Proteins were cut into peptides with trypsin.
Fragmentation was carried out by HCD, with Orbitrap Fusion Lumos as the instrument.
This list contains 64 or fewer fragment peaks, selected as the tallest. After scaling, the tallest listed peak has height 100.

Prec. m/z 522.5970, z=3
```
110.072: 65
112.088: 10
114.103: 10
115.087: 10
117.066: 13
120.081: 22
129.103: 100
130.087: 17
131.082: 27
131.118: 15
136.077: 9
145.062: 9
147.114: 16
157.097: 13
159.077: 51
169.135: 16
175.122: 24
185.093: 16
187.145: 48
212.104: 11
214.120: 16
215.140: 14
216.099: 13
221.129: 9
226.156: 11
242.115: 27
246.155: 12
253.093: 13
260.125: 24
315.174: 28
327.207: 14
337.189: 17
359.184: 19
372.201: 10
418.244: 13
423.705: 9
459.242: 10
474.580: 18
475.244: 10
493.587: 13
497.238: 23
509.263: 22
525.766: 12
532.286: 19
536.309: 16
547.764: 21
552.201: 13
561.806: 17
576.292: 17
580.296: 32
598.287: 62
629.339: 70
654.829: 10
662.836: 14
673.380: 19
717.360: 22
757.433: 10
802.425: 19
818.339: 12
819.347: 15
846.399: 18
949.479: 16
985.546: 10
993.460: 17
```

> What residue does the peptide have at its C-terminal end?
It is arginine (R).

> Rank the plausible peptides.
#1 SGPSDHDLKPNAATR (prob. 0.99)

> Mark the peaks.
mz,ion
175.122,y1+
418.244,y4+
532.286,y5+
629.339,y6+
315.174,y6++
757.433,y7+
985.546,y9+
561.806,y10++
662.836,y12++
474.580,y13+++
493.587,y14+++
145.062,b2+
242.115,b3+
117.066,a2+
214.120,a3+
110.072,Imm-H
112.088,Imm-R-NH3